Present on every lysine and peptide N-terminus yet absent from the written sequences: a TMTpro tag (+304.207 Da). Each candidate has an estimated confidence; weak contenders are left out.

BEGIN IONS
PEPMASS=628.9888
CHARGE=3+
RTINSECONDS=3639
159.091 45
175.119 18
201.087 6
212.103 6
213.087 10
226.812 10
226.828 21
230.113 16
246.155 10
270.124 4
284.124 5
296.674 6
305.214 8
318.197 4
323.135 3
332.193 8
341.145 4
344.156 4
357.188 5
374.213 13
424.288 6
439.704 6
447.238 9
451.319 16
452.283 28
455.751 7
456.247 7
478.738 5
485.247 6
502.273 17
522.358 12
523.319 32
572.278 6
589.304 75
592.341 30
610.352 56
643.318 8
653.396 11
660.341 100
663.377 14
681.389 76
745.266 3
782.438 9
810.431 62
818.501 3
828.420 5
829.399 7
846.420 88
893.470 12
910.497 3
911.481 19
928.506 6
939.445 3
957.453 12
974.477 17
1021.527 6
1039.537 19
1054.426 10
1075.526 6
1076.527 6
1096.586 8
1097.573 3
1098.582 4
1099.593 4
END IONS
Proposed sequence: FASAETQWASQQAR, probability 0.99
Molecular formula: C76[13C]7H126N22[15N]2O26
Calculated monoisotopic mass: 1883.9451 Da
Cleavages seen: 13 of 13
Species: Bdellovibrio bacteriovorus
Measured neutral mass: 1883.945 Da
Order not fixed by the main ion series: none
Fragment ions: 175.12 y1 | 246.16 y2 | 374.21 y3 | 502.27 y4 | 589.30 y5 | 660.34 y6 | 846.42 y7 | 974.48 y8 | 1075.53 y9 | 452.28 b1 | 523.32 b2 | 610.35 b3 | 681.39 b4 | 810.43 b5 | 911.48 b6 | 1039.54 b7 | 357.19 y3-NH3 | 485.25 y4-NH3 | 572.28 y5-NH3 | 643.32 y6-NH3 | 829.40 y7-NH3 | 957.45 y8-NH3 | 478.74 y8-H2O^2 | 592.34 b3-H2O | 663.38 b4-H2O | 893.47 b6-H2O | 1021.53 b7-H2O | 424.29 a1 | 653.40 a4 | 782.44 a5 | 201.09 AE internal | 212.10 TQ-H2O internal | 230.11 TQ internal | 344.16 SQQ internal | 159.09 W immonium | 305.21 whole tag | 1076.53 y9 M+1

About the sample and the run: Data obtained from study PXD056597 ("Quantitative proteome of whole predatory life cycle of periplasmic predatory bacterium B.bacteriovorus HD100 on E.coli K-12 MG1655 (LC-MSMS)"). Sampled organism(s): Bdellovibrio bacteriovorus HD100. The protease here was trypsin. Acquisition instrument: Orbitrap Fusion Lumos.